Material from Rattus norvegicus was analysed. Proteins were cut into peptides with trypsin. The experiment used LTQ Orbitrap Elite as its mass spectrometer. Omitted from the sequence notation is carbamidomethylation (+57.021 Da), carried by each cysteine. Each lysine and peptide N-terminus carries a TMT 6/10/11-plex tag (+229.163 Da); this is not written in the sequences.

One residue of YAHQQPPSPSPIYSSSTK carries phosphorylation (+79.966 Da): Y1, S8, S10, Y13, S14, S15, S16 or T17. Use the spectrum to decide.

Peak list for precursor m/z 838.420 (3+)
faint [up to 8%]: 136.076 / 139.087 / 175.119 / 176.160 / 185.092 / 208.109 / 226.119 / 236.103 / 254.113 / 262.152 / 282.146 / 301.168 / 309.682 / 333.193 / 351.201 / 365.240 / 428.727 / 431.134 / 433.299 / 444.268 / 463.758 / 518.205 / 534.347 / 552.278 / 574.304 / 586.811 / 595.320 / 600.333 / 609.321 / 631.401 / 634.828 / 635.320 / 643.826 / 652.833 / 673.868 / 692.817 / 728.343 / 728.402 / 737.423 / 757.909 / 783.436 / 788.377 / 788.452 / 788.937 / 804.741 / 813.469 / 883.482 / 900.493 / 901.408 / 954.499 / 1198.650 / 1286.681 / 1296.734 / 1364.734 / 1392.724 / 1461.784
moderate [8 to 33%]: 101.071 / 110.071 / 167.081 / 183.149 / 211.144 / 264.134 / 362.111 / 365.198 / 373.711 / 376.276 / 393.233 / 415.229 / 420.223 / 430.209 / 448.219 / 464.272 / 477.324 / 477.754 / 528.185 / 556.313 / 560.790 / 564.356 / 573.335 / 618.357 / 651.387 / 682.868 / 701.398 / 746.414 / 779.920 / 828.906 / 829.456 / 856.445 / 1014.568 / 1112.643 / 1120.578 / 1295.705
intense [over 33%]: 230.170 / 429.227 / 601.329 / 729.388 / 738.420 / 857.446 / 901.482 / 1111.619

Ion evidence (y9 at 1198.650 and y10 at 1295.705) fits S8, not S10. When tested against y6 at 901.482, y8 at 1111.619 and y10 at 1295.705, the placement at S8 holds and the placement at Y13 does not. The ion evidence from y5 at 738.420, y6 at 901.482 and y8 at 1111.619 matches a modified S8 and not a modification on S14. The modification is located at S8, i.e. YAHQQPPS(ph)PSPIYSSSTK.

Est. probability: 99%
Labelled peaks:
- imm(Q), 101.07
- imm(H), 110.07
- imm(Y), 136.08
- internal PS-H2O, 167.08
- internal PI-CO, 183.15
- internal PS, 185.09
- internal PI, 211.14
- internal QP, 226.12
- cleaved tag, 230.17
- internal PSP-H2O, 264.13
- internal PSP, 282.15
- b3 2+, 301.17
- internal PPS(ph), 362.11
- b4 2+, 365.20
- a1, 365.24
- y1, 376.28
- b1, 393.23
- b5-H2O 2+, 420.22
- b5 2+, 429.23
- b2, 464.27
- y2, 477.32
- b6 2+, 477.75
- y8 2+, 556.31
- b8-H3PO4 2+, 560.79
- y3, 564.36
- a3, 573.34
- b3, 601.33
- b9-H3PO4 2+, 609.32
- y4, 651.39
- b10-H3PO4 2+, 652.83
- y11-H3PO4 2+, 682.87
- b10-H2O 2+, 692.82
- a4, 701.40
- b4, 729.39
- y5, 738.42
- y13-H3PO4 2+, 779.92
- y13 2+, 828.91
- a5, 829.46
- b5, 857.45
- y6, 901.48
- b6, 954.50
- y7, 1014.57
- y8, 1111.62
- b8-H3PO4, 1120.58
- y9, 1198.65
- y10, 1295.71
- y11-H3PO4, 1364.73
- y12-H3PO4, 1461.78